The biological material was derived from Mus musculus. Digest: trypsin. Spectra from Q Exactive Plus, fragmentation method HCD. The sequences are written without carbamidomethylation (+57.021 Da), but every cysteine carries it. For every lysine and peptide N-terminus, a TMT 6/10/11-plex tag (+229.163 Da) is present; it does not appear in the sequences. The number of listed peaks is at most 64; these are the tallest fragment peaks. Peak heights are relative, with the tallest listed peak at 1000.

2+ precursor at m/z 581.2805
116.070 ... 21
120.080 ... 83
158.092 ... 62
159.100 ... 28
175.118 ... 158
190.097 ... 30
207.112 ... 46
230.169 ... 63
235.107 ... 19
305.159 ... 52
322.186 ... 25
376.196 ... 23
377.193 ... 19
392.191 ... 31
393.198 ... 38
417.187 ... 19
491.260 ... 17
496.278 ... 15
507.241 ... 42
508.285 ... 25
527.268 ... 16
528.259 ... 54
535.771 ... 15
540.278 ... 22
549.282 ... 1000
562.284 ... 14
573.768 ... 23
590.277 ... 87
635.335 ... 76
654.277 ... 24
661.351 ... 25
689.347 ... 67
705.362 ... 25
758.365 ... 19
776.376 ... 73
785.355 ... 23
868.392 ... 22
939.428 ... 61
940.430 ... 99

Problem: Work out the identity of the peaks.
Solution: {"y1 +R": 175.12, "y2 +F": 322.19, "y4 +VS": 508.29, "b1 +M(+31.99)": 393.20, "b3 +GG": 507.24, "b4 +M(+15.99)": 654.28, "y1-NH3": 158.09, "y2-NH3": 305.16, "y3-NH3": 392.19, "y4-NH3": 491.26, "y7-CH4SO": 705.36, "b4-CH4SO": 590.28, "b5-CH4SO": 689.35, "b6-CH4SO": 776.38, "precursor-CH4SO++": 549.28, "imm. F": 120.08, "tag ion": 230.17}

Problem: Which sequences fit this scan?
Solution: M(+31.99)GGM(+15.99)VSFR
Probability: 0.90
Runners-up: none

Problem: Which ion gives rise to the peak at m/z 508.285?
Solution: At m/z 508.285: y4, corresponding to the last 4 residues (VSFR), charge 1+.

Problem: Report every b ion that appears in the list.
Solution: b1, b3 and b4.

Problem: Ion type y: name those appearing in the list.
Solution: y1, y2 and y4.

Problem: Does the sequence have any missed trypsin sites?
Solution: No missed sites.